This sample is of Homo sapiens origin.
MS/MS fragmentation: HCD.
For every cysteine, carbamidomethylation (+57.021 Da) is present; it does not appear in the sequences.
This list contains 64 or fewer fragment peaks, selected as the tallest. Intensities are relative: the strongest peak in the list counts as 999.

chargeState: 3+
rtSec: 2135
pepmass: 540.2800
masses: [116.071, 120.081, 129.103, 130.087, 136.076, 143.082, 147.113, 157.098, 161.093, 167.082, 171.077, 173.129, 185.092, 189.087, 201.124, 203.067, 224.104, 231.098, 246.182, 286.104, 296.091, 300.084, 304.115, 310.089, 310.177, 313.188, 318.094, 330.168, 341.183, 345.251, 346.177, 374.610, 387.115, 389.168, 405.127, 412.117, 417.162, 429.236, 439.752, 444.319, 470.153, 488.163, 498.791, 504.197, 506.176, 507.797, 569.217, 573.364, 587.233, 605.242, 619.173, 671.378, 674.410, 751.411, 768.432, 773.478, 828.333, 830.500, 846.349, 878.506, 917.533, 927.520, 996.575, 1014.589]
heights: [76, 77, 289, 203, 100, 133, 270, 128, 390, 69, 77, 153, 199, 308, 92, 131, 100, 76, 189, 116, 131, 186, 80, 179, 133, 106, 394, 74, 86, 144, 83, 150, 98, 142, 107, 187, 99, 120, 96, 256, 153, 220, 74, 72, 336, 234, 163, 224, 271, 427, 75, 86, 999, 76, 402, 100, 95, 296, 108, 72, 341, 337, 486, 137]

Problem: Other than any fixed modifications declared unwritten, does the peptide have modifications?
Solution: No, none.

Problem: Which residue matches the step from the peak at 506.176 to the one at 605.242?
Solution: Gap: 99.066 | Match: valine (V) | Residue mass: 99.068

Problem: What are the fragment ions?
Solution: 147.113 = y(1), 246.182 = y(2), 345.251 = y(3), 173.129 = y(3)(2+), 444.319 = y(4), 573.364 = y(5), 674.410 = y(6), 773.478 = y(7), 830.500 = y(8), 917.533 = y(9), 1014.589 = y(10), 507.797 = y(10)(2+), 189.087 = b(2), 304.115 = b(3), 506.176 = b(5), 605.242 = b(6), 846.349 = b(9), 129.103 = y(1)-H2O, 130.087 = y(1)-NH3, 996.575 = y(10)-H2O, 498.791 = y(10)-H2O(2+), 171.077 = b(2)-H2O, 286.104 = b(3)-H2O, 488.163 = b(5)-H2O, 587.233 = b(6)-H2O, 828.333 = b(9)-H2O, 161.093 = a(2), 157.098 = int GV, 167.082 = int PS-H2O, 185.092 = int PS, 201.124 = int VT, 203.067 = int SD, 231.098 = int TE, 300.084 = int DSD-H2O, 318.094 = int DSD, 330.168 = int VTE, 341.183 = int VPSG, 405.127 = int SDSD, 417.162 = int DSDV, 429.236 = int VTEV

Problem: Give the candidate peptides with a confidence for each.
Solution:
- TSDSDVPSGVTEVVVK - 99%

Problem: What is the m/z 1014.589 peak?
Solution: The ion y(10) gives the peak at m/z 1014.589; it corresponds to the last 10 residues (PSGVTEVVVK), charge 1+.

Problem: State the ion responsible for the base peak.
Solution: The ion at m/z 674.410 is y(6), corresponding to the last 6 residues (TEVVVK), charge 1+.

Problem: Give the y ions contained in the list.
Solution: y1, y2, y3, y4, y5, y6, y7, y8, y9 and y10.